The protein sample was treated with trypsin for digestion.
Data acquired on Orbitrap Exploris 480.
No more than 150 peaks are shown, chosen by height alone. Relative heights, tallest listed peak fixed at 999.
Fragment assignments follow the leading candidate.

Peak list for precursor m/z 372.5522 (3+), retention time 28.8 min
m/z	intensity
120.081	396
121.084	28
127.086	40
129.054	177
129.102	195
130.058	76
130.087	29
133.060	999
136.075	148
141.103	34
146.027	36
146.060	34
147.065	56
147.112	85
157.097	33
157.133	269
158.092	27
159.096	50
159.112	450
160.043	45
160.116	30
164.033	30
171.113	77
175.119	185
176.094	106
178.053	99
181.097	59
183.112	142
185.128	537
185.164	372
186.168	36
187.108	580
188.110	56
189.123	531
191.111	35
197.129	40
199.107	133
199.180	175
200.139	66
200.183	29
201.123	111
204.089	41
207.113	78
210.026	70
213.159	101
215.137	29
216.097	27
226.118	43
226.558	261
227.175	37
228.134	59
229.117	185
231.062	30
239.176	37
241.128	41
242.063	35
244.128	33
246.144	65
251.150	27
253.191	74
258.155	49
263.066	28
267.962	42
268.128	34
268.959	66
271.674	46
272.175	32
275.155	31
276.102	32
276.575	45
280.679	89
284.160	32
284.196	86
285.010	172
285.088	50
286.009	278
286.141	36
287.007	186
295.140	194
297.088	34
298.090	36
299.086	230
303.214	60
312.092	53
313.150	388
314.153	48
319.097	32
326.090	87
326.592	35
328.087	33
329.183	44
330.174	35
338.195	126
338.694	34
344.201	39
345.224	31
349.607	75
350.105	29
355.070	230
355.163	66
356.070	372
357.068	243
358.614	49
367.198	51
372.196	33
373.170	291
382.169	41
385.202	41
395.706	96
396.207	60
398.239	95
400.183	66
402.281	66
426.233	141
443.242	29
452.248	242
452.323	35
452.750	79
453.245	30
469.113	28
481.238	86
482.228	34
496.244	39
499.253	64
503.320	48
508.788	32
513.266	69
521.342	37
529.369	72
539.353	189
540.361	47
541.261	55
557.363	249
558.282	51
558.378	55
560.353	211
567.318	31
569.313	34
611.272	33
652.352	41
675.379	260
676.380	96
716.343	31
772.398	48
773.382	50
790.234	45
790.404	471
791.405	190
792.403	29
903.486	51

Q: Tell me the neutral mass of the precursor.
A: Computed: 1114.635 Da. Method: (m/z − 1.00728) × 3.

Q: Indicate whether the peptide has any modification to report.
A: No.

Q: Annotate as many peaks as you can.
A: y1 +R 175.12 | y2 +K 303.21 | y3 +V 402.28 | y5 +GT 560.35 | y5++ 280.68 | y6 +D 675.38 | y6++ 338.20 | y7 +D 790.40 | y7++ 395.71 | y8 +L 903.49 | y8++ 452.25 | y9++ +L 508.79 | b2 +VL 213.16 | y1-NH3 158.09 | y5-H2O++ 271.67 | y7-H2O 772.40 | y7-NH3 773.38 | y8-H2O++ 443.24 | a2 185.16 | a2 13C 186.17 | y5-H2O++ 13C 272.18 | y6++ 13C 338.69 | y7++ 13C 396.21 | y8++ 13C 452.75 | y6 13C 676.38 | y7 13C 791.41 | y7 13C2 792.40

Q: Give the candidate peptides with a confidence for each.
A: VLLDDGTVKR
Posterior probability: 0.99

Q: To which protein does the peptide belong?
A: Large ribosomal subunit protein bL28 (rpmB, A0ABX5QR52), residues 37 to 46.